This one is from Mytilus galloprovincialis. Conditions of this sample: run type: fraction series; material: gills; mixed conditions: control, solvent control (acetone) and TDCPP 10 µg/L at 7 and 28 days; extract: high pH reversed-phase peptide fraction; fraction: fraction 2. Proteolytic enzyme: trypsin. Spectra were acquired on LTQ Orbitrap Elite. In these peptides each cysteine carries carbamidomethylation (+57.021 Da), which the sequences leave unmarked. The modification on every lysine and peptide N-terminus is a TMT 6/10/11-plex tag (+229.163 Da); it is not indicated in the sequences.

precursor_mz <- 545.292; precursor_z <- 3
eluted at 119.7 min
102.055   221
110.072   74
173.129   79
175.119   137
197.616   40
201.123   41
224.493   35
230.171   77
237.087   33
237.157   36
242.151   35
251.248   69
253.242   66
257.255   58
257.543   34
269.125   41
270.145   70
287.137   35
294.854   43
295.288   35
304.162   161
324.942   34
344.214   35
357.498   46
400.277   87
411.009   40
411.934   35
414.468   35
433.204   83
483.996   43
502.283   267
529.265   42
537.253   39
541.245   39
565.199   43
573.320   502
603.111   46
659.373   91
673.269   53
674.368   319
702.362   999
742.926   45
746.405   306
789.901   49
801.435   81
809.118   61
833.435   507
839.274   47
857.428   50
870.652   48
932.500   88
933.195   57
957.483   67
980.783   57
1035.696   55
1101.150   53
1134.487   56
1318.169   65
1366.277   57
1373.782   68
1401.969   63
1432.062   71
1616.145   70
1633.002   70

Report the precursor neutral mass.
A neutral mass of 1632.854 Da follows from (m/z − 1.00728) × 3.

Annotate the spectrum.
b5 702.362; y7 833.435; b4 573.320; a5 674.368; y6 746.405; b3 502.283; Imm-E 102.055; y2 304.162; y1 175.119; y5 659.373; y8 932.500; y3 433.204; b6 801.435; int SI-CO 173.129; intact tag 230.171; b8-H2O 957.483; y4-NH3 529.265; int SI 201.123; b1 344.214; y2-NH3 287.137

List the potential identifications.
NTGAEVSSILEER
Est. probability: 0.99